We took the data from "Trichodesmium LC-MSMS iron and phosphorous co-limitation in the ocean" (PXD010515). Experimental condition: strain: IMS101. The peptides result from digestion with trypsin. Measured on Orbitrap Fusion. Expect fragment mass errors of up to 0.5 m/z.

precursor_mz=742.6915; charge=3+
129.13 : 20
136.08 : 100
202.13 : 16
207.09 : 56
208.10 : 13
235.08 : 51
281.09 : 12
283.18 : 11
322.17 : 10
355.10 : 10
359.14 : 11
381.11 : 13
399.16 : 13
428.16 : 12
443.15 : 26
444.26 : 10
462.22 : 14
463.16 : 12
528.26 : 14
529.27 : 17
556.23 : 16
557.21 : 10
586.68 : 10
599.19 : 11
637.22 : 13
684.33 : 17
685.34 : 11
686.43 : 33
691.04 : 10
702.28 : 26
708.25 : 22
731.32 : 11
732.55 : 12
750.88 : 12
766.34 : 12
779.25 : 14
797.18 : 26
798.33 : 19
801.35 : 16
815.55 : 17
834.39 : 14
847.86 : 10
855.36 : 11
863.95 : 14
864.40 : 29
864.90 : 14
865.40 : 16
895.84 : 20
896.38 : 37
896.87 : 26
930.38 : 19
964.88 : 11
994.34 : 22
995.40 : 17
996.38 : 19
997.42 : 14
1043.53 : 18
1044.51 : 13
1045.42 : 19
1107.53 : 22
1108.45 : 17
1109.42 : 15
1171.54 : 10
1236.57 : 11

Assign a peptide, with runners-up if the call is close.
YASNPTDELKIEVEQQM(ox)SK
Posterior probability: 99%
Other contenders: none in contention

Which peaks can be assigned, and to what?
129.13 y1-H2O | 136.08 Y immonium | 207.09 a2 | 235.08 b2 | 322.17 b3 | 381.11 y3 | 637.22 y5 | 731.32 b7-H2O or b13++ | 766.34 y6 | 797.18 y13++ | 847.86 y14++ | 896.38 y15++ | 994.34 y8 | 995.40 y8 13C | 996.38 y17++ | 1107.53 y9 | 1108.45 y9 13C

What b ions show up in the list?
b2 and b3.

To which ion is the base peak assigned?
The ion at m/z 136.08 is Y immonium, corresponding to the immonium ion of tyrosine.